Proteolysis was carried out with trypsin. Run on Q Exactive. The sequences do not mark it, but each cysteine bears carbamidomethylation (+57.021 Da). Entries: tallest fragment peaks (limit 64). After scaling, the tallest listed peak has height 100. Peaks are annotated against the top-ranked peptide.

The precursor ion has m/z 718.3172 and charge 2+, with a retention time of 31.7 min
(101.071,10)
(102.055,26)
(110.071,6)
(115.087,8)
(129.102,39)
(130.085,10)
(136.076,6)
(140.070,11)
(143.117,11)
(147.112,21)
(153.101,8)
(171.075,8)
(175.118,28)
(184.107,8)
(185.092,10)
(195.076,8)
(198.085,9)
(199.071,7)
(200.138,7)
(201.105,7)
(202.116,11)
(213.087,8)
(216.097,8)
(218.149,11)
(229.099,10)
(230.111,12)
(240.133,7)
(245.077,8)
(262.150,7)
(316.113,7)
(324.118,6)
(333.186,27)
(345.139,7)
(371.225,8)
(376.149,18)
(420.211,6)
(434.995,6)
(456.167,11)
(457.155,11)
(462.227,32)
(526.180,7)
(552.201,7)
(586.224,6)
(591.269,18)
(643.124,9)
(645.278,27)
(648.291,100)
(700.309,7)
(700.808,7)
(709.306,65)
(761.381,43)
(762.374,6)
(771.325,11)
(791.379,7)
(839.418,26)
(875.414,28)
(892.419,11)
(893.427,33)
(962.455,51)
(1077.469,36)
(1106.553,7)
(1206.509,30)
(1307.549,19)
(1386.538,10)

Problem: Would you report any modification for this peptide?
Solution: No.

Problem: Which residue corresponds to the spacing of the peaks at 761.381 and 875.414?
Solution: The match is asparagine (N): gap 114.033, residue mass 114.043.

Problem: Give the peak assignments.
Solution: 648.291 (y6), 709.306 (precursor-H2O²⁺), 962.455 (y9), 761.381 (y7), 1077.469 (y10), 462.227 (y4), 1206.509 (y11), 875.414 (y8), 175.118 (y1), 333.186 (y3), 645.278 (y12-H2O²⁺), 102.055 (imm(E)), 1307.549 (y12), 591.269 (y5), 230.111 (b2), 202.116 (a2), 771.325 (b7-NH3), 456.167 (b4-H2O), 457.155 (b4-NH3), 101.071 (a1), 213.087 (b2-NH3), 245.077 (int(ED)), 316.113 (int(GEE)), 262.150 (y2)

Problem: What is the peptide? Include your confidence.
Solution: {"QTEDSNLGEEASR": 0.99}